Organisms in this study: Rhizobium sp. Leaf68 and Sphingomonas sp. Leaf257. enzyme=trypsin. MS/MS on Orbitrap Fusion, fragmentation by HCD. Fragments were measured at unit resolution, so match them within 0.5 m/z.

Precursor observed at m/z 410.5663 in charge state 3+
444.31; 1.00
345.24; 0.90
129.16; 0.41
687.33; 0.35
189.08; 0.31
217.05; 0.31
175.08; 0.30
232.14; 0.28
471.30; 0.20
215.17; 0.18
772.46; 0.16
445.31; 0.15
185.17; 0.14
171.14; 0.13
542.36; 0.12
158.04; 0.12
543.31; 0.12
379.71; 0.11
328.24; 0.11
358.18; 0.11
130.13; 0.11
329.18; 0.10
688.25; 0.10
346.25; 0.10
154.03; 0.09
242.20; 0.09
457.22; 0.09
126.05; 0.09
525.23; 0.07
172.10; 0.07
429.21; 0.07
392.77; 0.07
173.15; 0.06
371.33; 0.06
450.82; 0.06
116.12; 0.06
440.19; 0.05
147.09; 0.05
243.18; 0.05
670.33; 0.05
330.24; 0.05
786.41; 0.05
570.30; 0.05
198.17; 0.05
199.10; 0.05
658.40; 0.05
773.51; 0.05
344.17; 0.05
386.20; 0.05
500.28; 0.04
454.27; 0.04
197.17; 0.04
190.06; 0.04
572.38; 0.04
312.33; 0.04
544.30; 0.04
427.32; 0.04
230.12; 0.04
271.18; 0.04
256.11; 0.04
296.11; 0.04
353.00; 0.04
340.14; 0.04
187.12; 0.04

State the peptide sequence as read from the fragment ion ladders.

For precursor m/z 410.5663 and charge 3+: neutral mass 1228.677 Da.

y fragments, read from the C-terminus, starting with one water and one proton (19.018):
y1 175.08: +156.06 = R
y2 232.14: +57.06 = G
y3 345.24: +113.10 = L/I
y4 444.31: +99.07 = V
y6 658.40: +214.09 = a mass that would fit D + V, or L/I + T
y7 772.46: +114.06 = N
Difference between MH+ and the last y ion: 457.22 = unidentified residues

b-ion ladder, read starting at the N-terminus, from a single proton (1.007):
b2 217.05: +216.04 = a mass that would fit D + T, or E + S
b(n) 572.38: +355.33 = unidentified residues
b(n) 687.33: +114.95 = D
b(n) 786.41: +99.08 = V

From b 217.05, y 772.46 and the neutral mass: 241.18 = a mass that would fit K/Q + L/I

From these steps alone: {216.04}{241.18}NDVVLGR. Any L could be I.

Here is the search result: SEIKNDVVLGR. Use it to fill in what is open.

SE weighs 216.075, for the gap of 216.04.
IK weighs 241.179, for the gap of 241.18.
The peptide's calculated mass is 1228.678 Da.

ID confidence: 99%
Ion assignments: 444.31: y4 | 345.24: y3 | 687.33: b6 | 189.08: a2 | 217.05: b2 | 175.08: y1 | 232.14: y2 | 215.17: y2-NH3 | 772.46: y7 | 445.31: y4 isotope | 158.04: y1-NH3 | 328.24: y3-NH3 | 688.25: b6 isotope | 450.82: y8 2+ | 670.33: b6-NH3 | 786.41: b7 | 658.40: y6 | 773.51: y7 isotope | 344.17: b6 2+ | 572.38: b5 | 427.32: y4-NH3